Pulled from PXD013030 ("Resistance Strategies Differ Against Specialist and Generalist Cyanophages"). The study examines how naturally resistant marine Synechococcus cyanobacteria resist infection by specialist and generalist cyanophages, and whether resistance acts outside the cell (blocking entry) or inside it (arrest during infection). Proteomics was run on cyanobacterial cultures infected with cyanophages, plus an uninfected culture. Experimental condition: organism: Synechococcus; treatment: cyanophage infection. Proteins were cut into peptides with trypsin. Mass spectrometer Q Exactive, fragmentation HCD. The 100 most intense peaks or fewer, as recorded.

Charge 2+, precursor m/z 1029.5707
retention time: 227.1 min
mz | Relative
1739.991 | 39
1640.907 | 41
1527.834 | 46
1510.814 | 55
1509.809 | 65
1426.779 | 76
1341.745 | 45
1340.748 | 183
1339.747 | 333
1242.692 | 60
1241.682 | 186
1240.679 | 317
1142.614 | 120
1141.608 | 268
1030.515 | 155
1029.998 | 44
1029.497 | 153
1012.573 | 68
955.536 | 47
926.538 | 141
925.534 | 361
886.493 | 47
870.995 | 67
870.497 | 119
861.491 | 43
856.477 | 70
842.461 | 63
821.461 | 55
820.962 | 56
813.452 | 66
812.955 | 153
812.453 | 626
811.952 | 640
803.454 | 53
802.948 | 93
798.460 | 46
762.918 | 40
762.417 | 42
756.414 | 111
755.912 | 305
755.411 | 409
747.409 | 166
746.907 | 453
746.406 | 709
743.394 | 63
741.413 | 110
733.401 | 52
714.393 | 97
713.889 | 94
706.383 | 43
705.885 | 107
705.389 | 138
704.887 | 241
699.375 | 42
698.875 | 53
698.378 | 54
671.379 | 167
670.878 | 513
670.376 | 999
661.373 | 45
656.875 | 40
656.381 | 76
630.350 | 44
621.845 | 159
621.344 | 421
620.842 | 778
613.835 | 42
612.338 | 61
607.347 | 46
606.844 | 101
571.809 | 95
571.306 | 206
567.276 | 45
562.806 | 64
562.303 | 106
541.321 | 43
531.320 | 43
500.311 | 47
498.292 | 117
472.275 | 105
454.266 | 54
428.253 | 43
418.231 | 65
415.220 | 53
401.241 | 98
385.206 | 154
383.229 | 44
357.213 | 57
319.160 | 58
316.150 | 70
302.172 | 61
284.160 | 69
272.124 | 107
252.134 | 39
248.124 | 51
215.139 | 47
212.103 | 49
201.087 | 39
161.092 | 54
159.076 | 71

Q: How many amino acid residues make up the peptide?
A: 21 residues.

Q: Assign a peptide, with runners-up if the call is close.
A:
1. AEAILKDAISEVVSTLVASAA, 0.99

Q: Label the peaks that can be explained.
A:
  159.076 internal AS
  161.092 y2
  201.087 b2
  215.139 internal TL
  248.124 y3
  272.124 b3
  284.160 internal STL-H2O
  302.172 internal STL
  316.150 internal SEV
  319.160 y4
  357.213 a4
  385.206 b4
  401.241 internal VSTL
  415.220 internal SEVV
  418.231 y5
  428.253 internal LKDA
  498.292 b5
  562.303 b11-H2O(2+)
  562.806 b11-H2O(2+) isotope
  571.306 b11(2+)
  571.809 b11(2+) isotope
  620.842 b12(2+)
  621.344 b12(2+) isotope
  621.845 b12(2+) 2nd isotope
  661.373 b13-H2O(2+)
  670.376 b13(2+)
  670.878 b13(2+) isotope
  671.379 b13(2+) 2nd isotope
  704.887 b14-H2O(2+)
  705.389 b14-H2O(2+) isotope
  705.885 b14-H2O(2+) 2nd isotope
  706.383 b14-H2O(2+) 3rd isotope
  713.889 b14(2+)
  714.393 b14(2+) isotope
  741.413 b7
  755.411 b15-H2O(2+)
  755.912 b15-H2O(2+) isotope
  756.414 b15-H2O(2+) 2nd isotope
  811.952 b16-H2O(2+)
  812.453 b16-H2O(2+) isotope
  812.955 b16-H2O(2+) 2nd isotope
  813.452 b16-H2O(2+) 3rd isotope
  820.962 b16(2+)
  821.461 b16(2+) isotope
  861.491 b17-H2O(2+)
  870.497 b17(2+)
  870.995 b17(2+) isotope
  925.534 b9
  926.538 b9 isotope
  1012.573 b10
  1141.608 b11
  1142.614 b11 isotope
  1240.679 b12
  1241.682 b12 isotope
  1242.692 b12 2nd isotope
  1339.747 b13
  1340.748 b13 isotope
  1341.745 b13 2nd isotope
  1426.779 b14
  1509.809 b15-H2O
  1510.814 b15-H2O isotope
  1527.834 b15
  1640.907 b16
  1739.991 b17